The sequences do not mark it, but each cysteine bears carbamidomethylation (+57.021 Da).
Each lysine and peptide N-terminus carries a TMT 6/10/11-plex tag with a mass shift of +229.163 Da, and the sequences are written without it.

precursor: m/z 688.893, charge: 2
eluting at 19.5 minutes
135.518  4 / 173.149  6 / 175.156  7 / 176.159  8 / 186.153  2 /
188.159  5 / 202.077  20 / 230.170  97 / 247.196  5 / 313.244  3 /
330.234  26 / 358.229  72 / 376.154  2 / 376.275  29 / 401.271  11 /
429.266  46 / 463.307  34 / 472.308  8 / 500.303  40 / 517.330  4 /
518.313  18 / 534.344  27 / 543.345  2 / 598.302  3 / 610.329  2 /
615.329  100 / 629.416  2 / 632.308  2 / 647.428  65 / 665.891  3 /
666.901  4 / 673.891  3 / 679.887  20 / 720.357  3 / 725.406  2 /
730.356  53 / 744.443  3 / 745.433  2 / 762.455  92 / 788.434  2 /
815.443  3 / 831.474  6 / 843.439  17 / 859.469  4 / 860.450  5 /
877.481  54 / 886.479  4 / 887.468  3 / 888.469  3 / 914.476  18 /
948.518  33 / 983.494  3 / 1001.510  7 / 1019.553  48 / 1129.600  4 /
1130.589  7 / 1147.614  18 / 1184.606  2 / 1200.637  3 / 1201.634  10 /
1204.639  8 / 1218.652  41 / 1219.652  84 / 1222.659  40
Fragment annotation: 376.275: y1; 463.307: y2; 534.344: y3; 647.428: y4; 762.455: y5; 877.481: y6; 948.518: y7; 1019.553: y8; 358.229: b1; 429.266: b2; 500.303: b3; 615.329: b4; 730.356: b5; 843.439: b6; 914.476: b7; 1001.510: b8; 629.416: y4-H2O; 744.443: y5-H2O; 745.433: y5-NH3; 859.469: y6-H2O; 860.450: y6-NH3; 598.302: b4-NH3; 983.494: b8-H2O; 330.234: a1; 401.271: a2; 472.308: a3; 815.443: a6; 886.479: a7; 679.887: parent-H2O²⁺; 230.170: whole tag
Candidate peptides:
1. QAAN[+0.9840]DLASK	almost certain, 99%
Monoisotopic mass: 1375.7713 Da
Cleavages seen: 8 of 8
Order not shown by the fragments: none

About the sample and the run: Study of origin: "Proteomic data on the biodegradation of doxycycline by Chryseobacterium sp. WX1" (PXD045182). The biological material was derived from Chryseobacterium sp. P567. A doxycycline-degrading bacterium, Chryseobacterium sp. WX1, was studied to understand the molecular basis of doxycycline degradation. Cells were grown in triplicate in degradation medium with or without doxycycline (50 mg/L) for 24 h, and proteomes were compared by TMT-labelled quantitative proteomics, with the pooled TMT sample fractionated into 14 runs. Recorded for this sample: strain: WX1; material: cells; time: 24 h; medium: doxycycline degradation medium. The enzyme used for digestion was trypsin. Fragment spectra were generated by HCD and measured on Orbitrap Exploris 480.